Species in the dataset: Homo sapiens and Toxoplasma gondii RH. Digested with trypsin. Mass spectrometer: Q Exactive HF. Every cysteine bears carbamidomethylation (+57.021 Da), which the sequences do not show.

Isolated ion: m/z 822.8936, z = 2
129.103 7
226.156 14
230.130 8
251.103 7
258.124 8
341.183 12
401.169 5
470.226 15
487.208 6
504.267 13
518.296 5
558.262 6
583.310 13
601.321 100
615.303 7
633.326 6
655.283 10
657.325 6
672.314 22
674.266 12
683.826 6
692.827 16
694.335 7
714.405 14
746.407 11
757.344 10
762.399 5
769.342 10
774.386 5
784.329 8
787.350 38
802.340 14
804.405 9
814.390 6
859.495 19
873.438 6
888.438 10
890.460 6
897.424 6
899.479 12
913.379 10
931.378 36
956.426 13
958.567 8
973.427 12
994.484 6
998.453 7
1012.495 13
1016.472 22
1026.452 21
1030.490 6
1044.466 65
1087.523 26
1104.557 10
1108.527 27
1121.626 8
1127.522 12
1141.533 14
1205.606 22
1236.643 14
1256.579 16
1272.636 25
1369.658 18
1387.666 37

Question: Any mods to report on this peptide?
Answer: No, none to report.

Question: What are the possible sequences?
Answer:
1. AWDGKDEELPKDEL	0.99

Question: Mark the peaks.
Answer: [(226.156, "PK internal"), (230.130, "a2"), (258.124, "b2"), (341.183, "PKD internal"), (470.226, "PKDE internal"), (487.208, "DEEL internal"), (504.267, "y4"), (558.262, "b5"), (583.310, "y5-H2O"), (601.321, "y5"), (655.283, "b6-H2O"), (683.826, "b12-H2O²⁺"), (692.827, "b12²⁺"), (694.335, "y12²⁺"), (714.405, "y6"), (757.344, "b13²⁺"), (784.329, "b7-H2O"), (802.340, "b7"), (814.390, "precursor-NH3²⁺"), (913.379, "b8-H2O"), (931.378, "b8"), (1016.472, "a9"), (1026.452, "b9-H2O"), (1044.466, "b9"), (1087.523, "y9"), (1141.533, "b10"), (1272.636, "y11"), (1369.658, "y12-H2O"), (1387.666, "y12")]

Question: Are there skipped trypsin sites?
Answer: Yes; the enzyme missed 2, after K5 and K11.

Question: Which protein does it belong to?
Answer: protein disulfide-isomerase (TGVEG_249270, A0A125YVQ8, Toxoplasma gondii), residues 534 to 547; number of other genes with the same peptide: 1.